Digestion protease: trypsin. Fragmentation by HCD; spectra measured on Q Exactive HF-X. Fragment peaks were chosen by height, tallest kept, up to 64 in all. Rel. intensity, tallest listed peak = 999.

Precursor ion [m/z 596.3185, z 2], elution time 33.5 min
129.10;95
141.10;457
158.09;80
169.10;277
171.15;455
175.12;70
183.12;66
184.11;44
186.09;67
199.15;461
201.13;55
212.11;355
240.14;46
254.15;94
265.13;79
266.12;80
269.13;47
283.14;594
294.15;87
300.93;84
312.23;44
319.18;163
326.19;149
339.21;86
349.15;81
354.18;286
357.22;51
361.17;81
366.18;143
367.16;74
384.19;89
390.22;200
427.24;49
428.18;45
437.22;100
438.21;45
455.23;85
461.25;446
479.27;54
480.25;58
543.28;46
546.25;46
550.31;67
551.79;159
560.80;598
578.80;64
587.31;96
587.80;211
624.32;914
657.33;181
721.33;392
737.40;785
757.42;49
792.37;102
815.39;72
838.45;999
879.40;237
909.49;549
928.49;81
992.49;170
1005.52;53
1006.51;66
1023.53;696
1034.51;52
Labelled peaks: 838.45 y8, 624.32 y6, 737.40 y7, 1023.53 y10, 560.80 y11^2, 283.14 b3, 909.49 y9, 141.10 a2, 461.25 y5, 212.11 internal-PN, 354.18 b4, 169.10 b2, 587.80 precursor-NH3^2, 390.22 y4, 319.18 y3, 551.79 y11-H2O^2, 326.19 a4, 437.22 b5-H2O, 587.31 precursor-H2O^2, 384.19 internal-PNAT, 455.23 b5, 158.09 y1-NH3, 266.12 b3-NH3, 265.13 b3-H2O, 175.12 y1, 550.31 b6-H2O, 186.09 internal-NA, 1006.51 y10-NH3, 1005.52 y10-H2O, 427.24 a5, 184.11 internal-PN-CO
Likeliest peptide: APNATLYAAGSR
How sure: 99%
Modified residues: none
Matched intensity: 70%
Bonds covered: 10 of 11
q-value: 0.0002
Residues the ladder does not order: G10-S11
Likely interfering peptide: VVISAPASGDM[+15.9949]K [z=2] - 199.15 b2, 294.15 y2, 312.23 b3, 721.33 y7, 792.37 y8, 879.40 y9, 992.49 y10